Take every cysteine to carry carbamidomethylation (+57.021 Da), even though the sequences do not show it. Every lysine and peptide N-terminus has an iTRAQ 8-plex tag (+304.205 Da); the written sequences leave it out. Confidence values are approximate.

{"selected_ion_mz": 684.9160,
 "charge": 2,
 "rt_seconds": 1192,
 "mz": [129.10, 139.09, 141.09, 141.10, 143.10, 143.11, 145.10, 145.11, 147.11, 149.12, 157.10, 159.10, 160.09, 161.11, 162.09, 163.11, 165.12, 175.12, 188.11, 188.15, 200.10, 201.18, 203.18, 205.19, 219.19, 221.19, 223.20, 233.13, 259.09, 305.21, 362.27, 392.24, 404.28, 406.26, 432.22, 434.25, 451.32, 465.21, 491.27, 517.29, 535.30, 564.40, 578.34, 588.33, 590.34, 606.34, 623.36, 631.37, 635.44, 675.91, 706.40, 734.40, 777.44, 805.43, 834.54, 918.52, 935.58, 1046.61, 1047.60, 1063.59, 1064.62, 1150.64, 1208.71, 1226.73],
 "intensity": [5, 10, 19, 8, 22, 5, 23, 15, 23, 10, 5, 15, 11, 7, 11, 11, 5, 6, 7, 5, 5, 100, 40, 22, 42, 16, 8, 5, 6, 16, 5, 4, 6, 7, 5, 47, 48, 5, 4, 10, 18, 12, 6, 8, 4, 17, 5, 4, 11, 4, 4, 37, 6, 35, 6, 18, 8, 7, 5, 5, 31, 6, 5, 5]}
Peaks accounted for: 305.21 = tag ion, 406.26 = a1, 434.25 = b1, 451.32 = y1, 517.29 = b2-H2O, 535.30 = b2, 564.40 = y2, 578.34 = a3, 588.33 = b3-H2O, 606.34 = b3, 635.44 = y3, 675.91 = parent-H2O(2+), 706.40 = a4, 734.40 = b4, 777.44 = a5, 805.43 = b5, 834.54 = y5, 918.52 = b6, 935.58 = y6
ID: ETAQALK (favoured, 80%); ETAQAIK (outside chance, 15%)
Mass alone cannot separate the I and L versions.

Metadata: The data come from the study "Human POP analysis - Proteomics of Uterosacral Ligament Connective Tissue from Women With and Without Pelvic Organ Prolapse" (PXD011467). organism=Homo sapiens. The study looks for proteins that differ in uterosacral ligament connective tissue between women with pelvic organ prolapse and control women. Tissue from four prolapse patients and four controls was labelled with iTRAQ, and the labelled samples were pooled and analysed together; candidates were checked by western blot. Sample details: material: uterosacral ligament connective tissue. Digestion: trypsin. Instrument = Q Exactive.